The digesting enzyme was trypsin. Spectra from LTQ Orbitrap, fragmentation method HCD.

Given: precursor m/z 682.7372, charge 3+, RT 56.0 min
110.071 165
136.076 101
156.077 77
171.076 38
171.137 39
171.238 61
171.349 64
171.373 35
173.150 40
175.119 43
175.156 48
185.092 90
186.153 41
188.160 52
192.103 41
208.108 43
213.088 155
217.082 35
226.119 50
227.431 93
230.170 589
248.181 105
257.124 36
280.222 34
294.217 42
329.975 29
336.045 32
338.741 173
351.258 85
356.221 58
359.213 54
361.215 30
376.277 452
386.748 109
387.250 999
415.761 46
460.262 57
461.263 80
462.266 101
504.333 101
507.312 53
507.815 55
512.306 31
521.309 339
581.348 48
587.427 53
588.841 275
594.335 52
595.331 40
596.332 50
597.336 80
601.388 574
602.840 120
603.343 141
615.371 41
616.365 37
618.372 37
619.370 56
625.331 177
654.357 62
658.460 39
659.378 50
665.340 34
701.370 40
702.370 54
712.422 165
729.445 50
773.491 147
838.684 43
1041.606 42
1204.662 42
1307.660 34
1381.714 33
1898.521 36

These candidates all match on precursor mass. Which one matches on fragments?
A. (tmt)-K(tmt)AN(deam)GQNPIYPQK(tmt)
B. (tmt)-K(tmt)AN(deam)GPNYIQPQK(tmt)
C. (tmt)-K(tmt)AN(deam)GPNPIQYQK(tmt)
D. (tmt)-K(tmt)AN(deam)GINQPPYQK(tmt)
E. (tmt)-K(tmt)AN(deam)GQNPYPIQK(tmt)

Answer B: (tmt)-K(tmt)AN(deam)GPNYIQPQK(tmt). b and y ions matched: 9 for A, 15 for B, 10 for C, 8 for D and 8 for E.

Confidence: very high, 99%
Fragment annotation: 136.076: imm. Y, 226.119: internal QP, 230.170: tag ion, 294.217: b1++, 376.277: y1, 387.250: b3++, 415.761: b4++, 504.333: y2, 512.306: b6-H2O++, 521.309: b6++, 587.427: b1, 594.335: b7-NH3++, 601.388: y3, 602.840: b7++, 603.343: b7++ iso1, 658.460: b2, 659.378: b8++, 712.422: y4-NH3, 729.445: y4, 773.491: b3, 1041.606: b6, 1204.662: b7